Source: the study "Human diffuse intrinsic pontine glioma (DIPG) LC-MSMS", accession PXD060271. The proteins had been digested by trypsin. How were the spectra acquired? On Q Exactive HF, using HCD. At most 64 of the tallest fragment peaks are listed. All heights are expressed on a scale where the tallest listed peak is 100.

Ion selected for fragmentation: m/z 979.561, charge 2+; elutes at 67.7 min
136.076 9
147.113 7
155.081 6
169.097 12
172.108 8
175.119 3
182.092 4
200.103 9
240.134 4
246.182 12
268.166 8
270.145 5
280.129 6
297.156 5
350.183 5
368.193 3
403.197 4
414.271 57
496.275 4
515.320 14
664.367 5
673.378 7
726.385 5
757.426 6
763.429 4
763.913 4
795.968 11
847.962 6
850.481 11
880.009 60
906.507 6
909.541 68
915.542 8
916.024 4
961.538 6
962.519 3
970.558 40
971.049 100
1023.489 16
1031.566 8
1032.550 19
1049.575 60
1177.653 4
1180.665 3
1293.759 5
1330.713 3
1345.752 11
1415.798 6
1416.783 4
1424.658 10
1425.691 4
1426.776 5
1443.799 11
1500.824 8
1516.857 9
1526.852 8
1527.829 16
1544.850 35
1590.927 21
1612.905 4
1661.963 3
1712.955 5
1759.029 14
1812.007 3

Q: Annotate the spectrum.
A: 147.113 y1 | 169.097 internal AP | 172.108 a2 | 182.092 b2-H2O | 200.103 b2 | 240.134 internal APA | 246.182 y2 | 268.166 internal PAV | 270.145 internal APT | 280.129 b3-NH3 | 297.156 b3 | 350.183 b4-H2O | 368.193 b4 | 414.271 y4 | 496.275 internal PPSIT | 515.320 y5 | 763.913 b15-H2O 2+ | 795.968 y15 2+ | 847.962 b17-H2O 2+ | 880.009 y17 2+ | 906.507 b18 2+ | 909.541 y9 | 970.558 precursor-H2O 2+ | 971.049 precursor-NH3 2+ | 1031.566 b10-H2O | 1032.550 b10-NH3 | 1049.575 b10 | 1180.665 y11 | 1293.759 y12 | 1330.713 b13 | 1415.798 a14 | 1426.776 b14-NH3 | 1443.799 b14 | 1516.857 a15 | 1526.852 b15-H2O | 1527.829 b15-NH3 | 1544.850 b15 | 1590.927 y15 | 1661.963 y16 | 1712.955 b17 | 1759.029 y17 | 1812.007 b18

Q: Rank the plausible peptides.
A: QAPAPTVIRDPPSITPAVK
Probability: 99%